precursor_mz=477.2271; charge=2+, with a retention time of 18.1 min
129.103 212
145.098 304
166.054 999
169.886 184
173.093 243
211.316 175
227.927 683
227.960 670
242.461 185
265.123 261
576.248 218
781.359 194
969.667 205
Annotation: y1 at 166.054 | y2 at 265.123 | y6 at 781.359 | b2 at 173.093 | b5 at 576.248 | a2 at 145.098
Candidate sequences: {"ATC(cam)KDLVM(ox)": "99%"}
Modified residues: carbamidomethylation on C3 and oxidation on M8
Intensity explained: 49%
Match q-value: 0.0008
Observed mass: 952.440 Da
Termini: one end was not made by the enzyme

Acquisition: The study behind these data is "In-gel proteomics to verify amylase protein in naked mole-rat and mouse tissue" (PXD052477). The study's record names Mus musculus and Heterocephalus glaber. Tissue homogenized in RIPA, SDS-PAGE, gel bands (22-65 kDa) excised, reduced, alkylated, trypsin digested, StageTip cleanup; nanoLC C18 on Orbitrap Exploris 480 with FAIMS (-40/-60 V), DDA top 12. Sample conditions: extract: in-gel tryptic digest. Proteolytic enzyme: trypsin. Spectra were acquired by HCD fragmentation; the instrument was Orbitrap Exploris 480.